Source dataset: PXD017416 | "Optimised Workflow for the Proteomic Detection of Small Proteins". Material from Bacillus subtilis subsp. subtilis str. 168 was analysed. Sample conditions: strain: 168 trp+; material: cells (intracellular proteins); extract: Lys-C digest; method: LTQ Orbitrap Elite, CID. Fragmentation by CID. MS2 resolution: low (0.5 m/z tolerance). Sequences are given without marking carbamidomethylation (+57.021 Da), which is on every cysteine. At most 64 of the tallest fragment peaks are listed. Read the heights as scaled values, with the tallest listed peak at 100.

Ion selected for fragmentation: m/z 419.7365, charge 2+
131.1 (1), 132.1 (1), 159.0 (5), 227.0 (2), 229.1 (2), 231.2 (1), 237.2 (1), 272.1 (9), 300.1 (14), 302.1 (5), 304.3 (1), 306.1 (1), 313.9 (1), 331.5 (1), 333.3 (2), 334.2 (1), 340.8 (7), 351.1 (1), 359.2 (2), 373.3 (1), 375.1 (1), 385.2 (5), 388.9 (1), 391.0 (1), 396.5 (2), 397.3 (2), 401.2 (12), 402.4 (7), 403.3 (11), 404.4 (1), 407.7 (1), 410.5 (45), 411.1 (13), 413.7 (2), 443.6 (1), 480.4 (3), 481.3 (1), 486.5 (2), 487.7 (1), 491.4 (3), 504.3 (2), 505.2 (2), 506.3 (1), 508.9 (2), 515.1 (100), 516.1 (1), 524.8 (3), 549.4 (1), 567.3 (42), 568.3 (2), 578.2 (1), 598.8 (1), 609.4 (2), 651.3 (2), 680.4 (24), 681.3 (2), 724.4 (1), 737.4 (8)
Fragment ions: 159.0: b2; 272.1: b3; 340.8: y6++; 410.5: precursor-H2O++; 480.4: y4; 481.3: y4 iso1; 567.3: y5; 568.3: y5 iso1; 680.4: y6; 681.3: y6 iso1; 737.4: y7
Ranking: {"TGISFSVK": "confident"}
Calculated mass: 837.4596 Da
Bonds covered: 4 of 7
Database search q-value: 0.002
Order taken from the database: F5-K8